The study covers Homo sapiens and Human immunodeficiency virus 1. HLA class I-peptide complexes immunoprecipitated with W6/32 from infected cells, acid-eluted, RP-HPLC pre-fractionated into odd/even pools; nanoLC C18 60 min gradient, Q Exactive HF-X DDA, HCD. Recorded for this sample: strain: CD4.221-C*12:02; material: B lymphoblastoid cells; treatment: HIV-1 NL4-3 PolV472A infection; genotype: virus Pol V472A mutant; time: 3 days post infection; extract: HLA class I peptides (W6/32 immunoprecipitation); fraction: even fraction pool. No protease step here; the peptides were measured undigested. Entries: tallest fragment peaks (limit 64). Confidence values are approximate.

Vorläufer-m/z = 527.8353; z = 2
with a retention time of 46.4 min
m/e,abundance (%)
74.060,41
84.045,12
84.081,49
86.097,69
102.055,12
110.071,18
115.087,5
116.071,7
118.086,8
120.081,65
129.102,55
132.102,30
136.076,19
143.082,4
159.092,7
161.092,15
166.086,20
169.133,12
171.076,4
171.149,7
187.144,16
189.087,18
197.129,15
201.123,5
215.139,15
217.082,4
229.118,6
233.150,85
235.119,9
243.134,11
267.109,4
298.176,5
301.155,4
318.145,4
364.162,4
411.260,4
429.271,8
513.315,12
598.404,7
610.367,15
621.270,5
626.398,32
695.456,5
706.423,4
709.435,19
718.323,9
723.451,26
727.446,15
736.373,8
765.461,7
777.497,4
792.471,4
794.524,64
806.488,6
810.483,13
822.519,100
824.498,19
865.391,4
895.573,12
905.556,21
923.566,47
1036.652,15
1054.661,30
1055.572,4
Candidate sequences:
1. KIRDIPVTI (0.80)
2. RVKELPVTL (0.10)
3. VRLTVGPVTL (0.05)
Neutral mass: 1053.656 Da
Assignments, assuming the first: [(132.102, "y1+"), (233.150, "y2+"), (429.271, "y4+"), (513.315, "b4+"), (626.398, "b5+"), (723.451, "b6+"), (822.519, "b7+"), (923.566, "b8+"), (215.139, "y2-H2O+"), (411.260, "y4-H2O+"), (706.423, "b6-NH3+"), (905.556, "b8-H2O+"), (598.404, "a5+"), (695.456, "a6+"), (794.524, "a7+"), (895.573, "a8+"), (1054.661, "precursor+"), (298.176, "internal PVT"), (74.060, "imm T"), (84.081, "imm K-NH3"), (86.097, "imm L/I")]